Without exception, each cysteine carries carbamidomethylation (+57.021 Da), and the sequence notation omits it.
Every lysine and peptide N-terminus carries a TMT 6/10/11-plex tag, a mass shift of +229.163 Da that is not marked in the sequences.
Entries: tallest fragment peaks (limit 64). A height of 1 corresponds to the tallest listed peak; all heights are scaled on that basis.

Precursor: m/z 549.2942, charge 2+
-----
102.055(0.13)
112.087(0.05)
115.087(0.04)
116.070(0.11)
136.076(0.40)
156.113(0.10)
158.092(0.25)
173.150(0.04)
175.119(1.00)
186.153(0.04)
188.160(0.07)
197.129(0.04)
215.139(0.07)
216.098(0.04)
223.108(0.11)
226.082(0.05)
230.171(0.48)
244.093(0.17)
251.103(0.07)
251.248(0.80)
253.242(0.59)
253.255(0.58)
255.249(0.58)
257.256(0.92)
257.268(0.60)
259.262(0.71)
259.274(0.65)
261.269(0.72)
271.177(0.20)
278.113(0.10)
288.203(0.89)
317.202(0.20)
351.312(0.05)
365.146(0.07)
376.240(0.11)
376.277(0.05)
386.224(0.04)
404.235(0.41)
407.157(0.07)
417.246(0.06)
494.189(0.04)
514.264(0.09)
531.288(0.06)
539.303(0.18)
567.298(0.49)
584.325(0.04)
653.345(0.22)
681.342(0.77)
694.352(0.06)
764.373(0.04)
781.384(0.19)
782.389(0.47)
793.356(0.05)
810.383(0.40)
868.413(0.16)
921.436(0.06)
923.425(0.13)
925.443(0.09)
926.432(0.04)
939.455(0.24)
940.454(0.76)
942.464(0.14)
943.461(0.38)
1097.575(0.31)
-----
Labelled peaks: 175.119: y1, 288.203: y2, 417.246: y3, 531.288: y4, 694.352: y5, 781.384: y6, 317.202: b1, 404.235: b2, 567.298: b3, 681.342: b4, 810.383: b5, 158.092: y1-NH3, 271.177: y2-NH3, 514.264: y4-NH3, 386.224: b2-H2O, 793.356: b5-NH3, 376.240: a2, 539.303: a3, 653.345: a4, 782.389: a5, 1097.575: precursor, 365.146: int. SYN, 407.157: int. YNE, 494.189: int. SYNE, 102.055: imm(E), 112.087: imm(R-NH3), 136.076: imm(Y), 230.171: intact tag
Call: SSYNEIR (prob. 0.99)
PTMs: only the fixed ones
Formula: C44[13C]4H77N12[15N]O16
Precursor error: +2.1 ppm
Matched intensity: 45%
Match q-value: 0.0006

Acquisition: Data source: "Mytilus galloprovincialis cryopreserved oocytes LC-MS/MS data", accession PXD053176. The sample comes from Mytilus galloprovincialis. Conditions of this sample: material: oocytes; multiplexed conditions: seawater control, DMSO 1.5 M, ethylene glycol 1.5 M, each cryoprotectant with flash freezing or monitored slow freezing; fraction: 2. Digestion was done with trypsin. Data acquired on LTQ Orbitrap Elite.